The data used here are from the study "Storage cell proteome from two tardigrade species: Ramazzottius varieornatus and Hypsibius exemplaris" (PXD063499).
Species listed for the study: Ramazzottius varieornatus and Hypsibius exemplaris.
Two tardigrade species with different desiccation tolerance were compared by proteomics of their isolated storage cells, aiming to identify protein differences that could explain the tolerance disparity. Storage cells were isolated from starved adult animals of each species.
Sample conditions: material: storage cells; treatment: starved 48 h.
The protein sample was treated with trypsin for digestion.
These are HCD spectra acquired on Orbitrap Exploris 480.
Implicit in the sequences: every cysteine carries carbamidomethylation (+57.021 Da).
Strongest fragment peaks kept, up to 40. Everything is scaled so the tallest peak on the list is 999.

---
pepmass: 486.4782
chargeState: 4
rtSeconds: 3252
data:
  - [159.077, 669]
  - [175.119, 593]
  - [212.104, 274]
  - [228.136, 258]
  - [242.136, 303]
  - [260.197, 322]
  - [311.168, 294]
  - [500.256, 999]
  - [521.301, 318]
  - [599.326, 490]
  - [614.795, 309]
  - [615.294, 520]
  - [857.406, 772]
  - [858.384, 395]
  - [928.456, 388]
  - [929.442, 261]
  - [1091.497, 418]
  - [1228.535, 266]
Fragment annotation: 175.119 y1, 500.256 y4, 599.326 y5, 857.406 y7, 928.456 y8, 1091.497 y9, 614.795 y10++, 159.077 b2, 212.104 b3-H2O
Top candidate: ASAGAEEVHYAEEVSTHR
Match probability: 0.90
Modifications: none | Elemental formula: C81H123N25O31 | Mass error: +1.0 ppm | Intensity explained: 63% | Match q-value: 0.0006 | Protein: Ankyrin-2 (BV898_06528, A0A1W0WWH4) | Position in protein: 3657-3674 | Taxon: Hypsibius exemplaris